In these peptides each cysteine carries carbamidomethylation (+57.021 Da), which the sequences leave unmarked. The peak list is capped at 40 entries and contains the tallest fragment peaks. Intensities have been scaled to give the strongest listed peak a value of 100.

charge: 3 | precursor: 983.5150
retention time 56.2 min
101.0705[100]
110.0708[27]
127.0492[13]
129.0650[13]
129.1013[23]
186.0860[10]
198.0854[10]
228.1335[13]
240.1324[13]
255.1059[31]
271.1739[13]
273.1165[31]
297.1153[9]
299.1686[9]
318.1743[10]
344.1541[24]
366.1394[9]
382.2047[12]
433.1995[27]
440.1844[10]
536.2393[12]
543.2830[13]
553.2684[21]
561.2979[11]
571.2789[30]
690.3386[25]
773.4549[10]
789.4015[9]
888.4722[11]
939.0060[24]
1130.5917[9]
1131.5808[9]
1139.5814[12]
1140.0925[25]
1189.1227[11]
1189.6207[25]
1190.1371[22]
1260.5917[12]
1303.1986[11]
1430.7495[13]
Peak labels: 318.1743 [y3 +GNK] | 433.1995 [y4 +D] | 561.2979 [y5 +K] | 690.3386 [y6 +E] | 789.4015 [y7 +V] | 888.4722 [y8 +V] | 1130.5917 [y10 +Q[+0.9840]L] | 1430.7495 [y13 +SNV] | 939.0060 [y17^2] | 1140.0925 [y21^2] | 1189.6207 [y22^2 +V] | 1303.1986 [y25^2 +GGI] | 273.1165 [b3 +GSQ] | 344.1541 [b4 +A] | 571.2789 [b7 +GGI] | 129.1013 [y1-H2O] | 543.2830 [y5-H2O] | 1131.5808 [y21-NH3^2] | 127.0492 [b2-H2O] | 255.1059 [b3-H2O] | 440.1844 [b6-H2O] | 553.2684 [b7-H2O] | 129.0650 [int AG] | 186.0860 [int AGG] | 228.1335 [int GGI] | 299.1686 [int AGGI] | 101.0705 [Imm-Q] | 110.0708 [Imm-H]
Best candidate: GSQAGGIVTTEAPIHVSNVQ[+0.9840]LVVEKDGNK
Estimated confidence: 75%
Alternative assignments: GSQAGGIVTTEAPIHVSN[+0.9840]VQLVVEKDGNK 15%
Same sequence; the site is what is uncertain.
Source protein: Large ribosomal subunit protein uL24 (rplX, Q9L0C9)
Location: 53-81
Observed mass: 2947.523 Da

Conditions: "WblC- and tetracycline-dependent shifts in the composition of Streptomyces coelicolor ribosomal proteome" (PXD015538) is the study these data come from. Organism of origin: Streptomyces coelicolor A3(2). Sample details: strain: A3(2); material: 70S ribosome fraction; genotype: wild type; treatment: untreated. The digestion used trypsin. The fragmentation method was HCD, and the measurements were made on Q Exactive.